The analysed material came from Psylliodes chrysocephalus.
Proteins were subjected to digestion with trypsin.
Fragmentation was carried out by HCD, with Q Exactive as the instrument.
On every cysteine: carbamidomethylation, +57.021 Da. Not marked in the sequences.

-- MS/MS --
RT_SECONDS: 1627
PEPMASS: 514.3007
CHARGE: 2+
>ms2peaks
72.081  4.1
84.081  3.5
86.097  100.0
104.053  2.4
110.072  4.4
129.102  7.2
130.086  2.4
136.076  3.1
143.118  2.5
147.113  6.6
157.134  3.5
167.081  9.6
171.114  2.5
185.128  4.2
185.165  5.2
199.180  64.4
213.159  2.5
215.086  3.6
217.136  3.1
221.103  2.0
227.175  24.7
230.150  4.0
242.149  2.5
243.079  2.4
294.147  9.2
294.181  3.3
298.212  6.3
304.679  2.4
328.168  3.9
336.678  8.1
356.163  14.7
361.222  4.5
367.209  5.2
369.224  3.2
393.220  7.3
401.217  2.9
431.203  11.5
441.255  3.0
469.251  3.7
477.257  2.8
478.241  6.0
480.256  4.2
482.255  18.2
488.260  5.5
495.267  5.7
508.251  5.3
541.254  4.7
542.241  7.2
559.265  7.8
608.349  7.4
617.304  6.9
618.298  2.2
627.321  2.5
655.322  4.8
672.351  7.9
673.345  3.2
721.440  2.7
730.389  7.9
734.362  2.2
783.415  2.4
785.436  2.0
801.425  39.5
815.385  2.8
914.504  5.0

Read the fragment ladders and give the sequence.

The neutral mass is 1026.587 Da for the 2+ precursor at m/z 514.3007.

The y-ion series, read from the C-terminus, with a start of 19.018 (water plus a proton):
y1 147.113: +128.095 = K
y2 294.181: +147.068 = F
y4 488.260: +194.079 = a gap that could be G + H
y5 617.304: +129.044 = E
y6 730.389: +113.085 = L/I
y7 801.425: +71.036 = A
y8 914.504: +113.079 = L/I
Delta mass, final y ion to intact peptide (MH+): 113.09 = L/I

b series, N-terminal end first, starting from the mass of a proton (1.007):
b2 227.175: +226.168 = a gap consistent with L/I + L/I
b3 298.212: +71.037 = A

From these steps alone: LLALE[194.079]FK. Mass does not tell L from I, so L stands for either.

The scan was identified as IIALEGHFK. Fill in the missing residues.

- GH: calculated 194.080, observed 194.079
Whole peptide: calculated 1026.586 Da, measured 1026.587.

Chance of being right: 99%
Assigned peaks:
imm(K-NH3) 84.081
imm(L/I) 86.097
imm(H) 110.072
y1-H2O+ 129.102
y1-NH3+ 130.086
y1+ 147.113
int. IA-CO 157.134
int. IA 185.128
a2+ 199.180
b2+ 227.175
y2+ 294.181
b3+ 298.212
y7++ 401.217
y4+ 488.260
y5+ 617.304
y6+ 730.389
y7-H2O+ 783.415
y7+ 801.425
y8+ 914.504